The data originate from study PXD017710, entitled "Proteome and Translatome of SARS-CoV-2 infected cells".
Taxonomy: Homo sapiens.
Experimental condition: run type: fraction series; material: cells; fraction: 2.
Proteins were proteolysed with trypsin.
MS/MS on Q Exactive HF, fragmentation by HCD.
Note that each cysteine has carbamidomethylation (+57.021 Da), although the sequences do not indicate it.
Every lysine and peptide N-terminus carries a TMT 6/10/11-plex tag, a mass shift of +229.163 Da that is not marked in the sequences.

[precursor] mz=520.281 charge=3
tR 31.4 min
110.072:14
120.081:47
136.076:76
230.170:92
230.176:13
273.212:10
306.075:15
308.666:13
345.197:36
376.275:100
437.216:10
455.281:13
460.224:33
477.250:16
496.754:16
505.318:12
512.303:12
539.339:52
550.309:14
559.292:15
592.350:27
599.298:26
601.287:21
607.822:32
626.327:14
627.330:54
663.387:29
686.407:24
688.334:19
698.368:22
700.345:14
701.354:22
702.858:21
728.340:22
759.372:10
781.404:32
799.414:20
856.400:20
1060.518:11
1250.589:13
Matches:
1. DDREQFYK | 99%
Molecular formula: C64[13C]8H109N15[15N]2O21 | Monoisotopic mass: 1557.8193 Da | Matched intensity: 56% | Bonds covered: 6 of 7 | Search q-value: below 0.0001 | Neutral mass: 1557.821 Da
Peaks accounted for: 376.275 is y1+; 539.339 is y2+; 686.407 is y3+; 550.309 is y6++; 607.822 is y7++; 345.197 is b1+; 460.224 is b2+; 308.666 is b3++; 437.216 is b5++; 599.298 is b3-NH3+; 728.340 is b4-NH3+; 856.400 is b5-NH3+; 120.081 is Imm-F; 136.076 is Imm-Y; 230.170 is tag ion